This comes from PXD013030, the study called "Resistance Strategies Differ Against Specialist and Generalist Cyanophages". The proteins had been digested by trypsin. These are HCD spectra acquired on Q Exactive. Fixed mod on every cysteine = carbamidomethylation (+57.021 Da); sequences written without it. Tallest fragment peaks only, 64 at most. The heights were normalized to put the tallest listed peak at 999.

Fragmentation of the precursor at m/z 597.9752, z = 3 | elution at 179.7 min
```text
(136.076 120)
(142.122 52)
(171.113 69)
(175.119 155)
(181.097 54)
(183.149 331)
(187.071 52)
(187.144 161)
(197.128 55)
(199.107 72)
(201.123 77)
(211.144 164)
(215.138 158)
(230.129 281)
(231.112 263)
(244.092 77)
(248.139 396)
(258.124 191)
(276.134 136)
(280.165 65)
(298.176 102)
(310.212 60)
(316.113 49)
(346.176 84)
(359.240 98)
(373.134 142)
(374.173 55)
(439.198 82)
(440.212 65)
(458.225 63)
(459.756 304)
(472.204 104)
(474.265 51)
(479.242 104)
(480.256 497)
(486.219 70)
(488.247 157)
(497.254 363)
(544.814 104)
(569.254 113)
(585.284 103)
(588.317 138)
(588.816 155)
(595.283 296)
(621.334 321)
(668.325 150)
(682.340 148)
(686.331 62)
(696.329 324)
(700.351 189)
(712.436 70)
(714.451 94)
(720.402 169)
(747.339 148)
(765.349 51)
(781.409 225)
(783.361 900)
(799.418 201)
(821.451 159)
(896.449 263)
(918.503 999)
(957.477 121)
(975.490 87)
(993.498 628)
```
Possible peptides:
1. LTIGGEEVPLSTDGTFR: 99%
Modifications: none | Precursor mass error: -0.7 ppm | Explained intensity: 53% | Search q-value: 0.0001 | Observed mass: 1790.904 Da | Residues whose order the peaks leave open: L1-T2, I3-E7, G14-F16
Explained peaks: {"y7": 783.361, "y9": 993.498, "y4": 480.256, "y9 2+": 497.254, "int. PL-CO": 183.149, "y6": 696.329, "y5": 595.283, "y8": 896.449, "b8-H2O": 781.409, "b8": 799.418, "b7": 700.351, "int. PL": 211.144, "a2": 187.144, "b2": 215.138, "y9-H2O 2+": 488.247, "y1": 175.119, "b7-H2O": 682.340, "int. GGEE": 373.134, "int. PLS": 298.176, "y9-H2O": 975.490, "int. GGE": 244.092, "int. LS": 201.123, "int. IG": 171.113, "int. PLS-H2O": 280.165, "y8-NH3 2+": 440.212, "b3-H2O": 310.212, "b2-H2O": 197.128, "int. GE": 187.071, "y7-H2O": 765.349, "int. GEE": 316.113}